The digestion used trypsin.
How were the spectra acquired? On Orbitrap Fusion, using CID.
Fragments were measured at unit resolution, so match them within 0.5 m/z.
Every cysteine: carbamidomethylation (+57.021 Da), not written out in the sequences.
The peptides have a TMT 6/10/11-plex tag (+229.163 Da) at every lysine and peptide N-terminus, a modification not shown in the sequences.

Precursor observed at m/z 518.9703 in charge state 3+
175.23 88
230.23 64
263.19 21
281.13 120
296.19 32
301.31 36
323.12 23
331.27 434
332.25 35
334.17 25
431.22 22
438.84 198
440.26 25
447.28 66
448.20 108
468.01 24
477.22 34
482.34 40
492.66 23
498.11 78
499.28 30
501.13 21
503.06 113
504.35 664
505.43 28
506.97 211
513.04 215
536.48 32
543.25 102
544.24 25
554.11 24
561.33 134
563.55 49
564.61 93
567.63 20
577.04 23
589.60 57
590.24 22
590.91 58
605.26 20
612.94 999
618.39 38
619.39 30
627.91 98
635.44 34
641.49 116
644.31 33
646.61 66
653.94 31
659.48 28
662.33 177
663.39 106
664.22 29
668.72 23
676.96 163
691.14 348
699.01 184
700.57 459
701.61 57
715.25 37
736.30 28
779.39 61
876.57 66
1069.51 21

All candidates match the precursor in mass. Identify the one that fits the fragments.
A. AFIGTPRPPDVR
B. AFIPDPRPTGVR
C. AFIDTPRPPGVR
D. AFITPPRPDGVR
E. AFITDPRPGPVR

D, namely AFITPPRPDGVR.

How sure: 0.99
Identified fragments: y1 = 175.23, b3^2 = 281.13, b1 = 301.31, y3 = 331.27, y8^2 = 447.28, b2 = 448.20, b7^2 = 506.97, prec-H2O^3 = 513.04, y5 = 543.25, y5+i = 544.24, b3 = 561.33, b9^2 = 612.94, y11^2 = 627.91, b10^2 = 641.49, b4-H2O = 644.31, b4 = 662.33, b11^2 = 691.14, y7-NH3 = 779.39